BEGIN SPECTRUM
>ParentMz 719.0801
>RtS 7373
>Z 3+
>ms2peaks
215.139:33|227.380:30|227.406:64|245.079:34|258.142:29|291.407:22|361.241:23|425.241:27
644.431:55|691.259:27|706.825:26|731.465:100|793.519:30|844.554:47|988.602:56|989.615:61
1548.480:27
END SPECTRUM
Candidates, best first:
- IEKLPLVDEEGSLSGLITIK selected as M+1, probability 90%
PTMs: none
Formula: C97H168N22O32
Monoisotopic mass: 2153.2195 Da
Intensity explained: 63%
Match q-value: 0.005
Source protein: Inosine-5'-monophosphate dehydrogenase (guaB, A0A0H2ZNT2)
Position in protein: 185-204
Organism: Streptococcus pneumoniae
Residues whose order the peaks leave open: I1-V7, D8-E10, G11-S12, G15-I17, T18-K20
Fragment ions:
a2: 215.139
internal DE: 245.079
internal EK: 258.142
y3: 361.241
internal PLVD: 425.241
y6: 644.431
y7: 731.465
b7: 793.519
y8: 844.554
y10: 988.602

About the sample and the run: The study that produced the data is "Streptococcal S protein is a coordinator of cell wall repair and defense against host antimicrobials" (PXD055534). Species of origin: Streptococcus pneumoniae D39. The study examines how the conserved streptococcal S protein (Ess) coordinates cell wall repair and modification in Streptococcus pneumoniae. Proteins interacting with the S protein were identified by GFP-Trap pull-down of a GFP-Ess fusion strain compared with a strain expressing GFP alone as a negative control, followed by LC-MS/MS. For digestion, trypsin was used. The mass spectrometer was Orbitrap Exploris 480.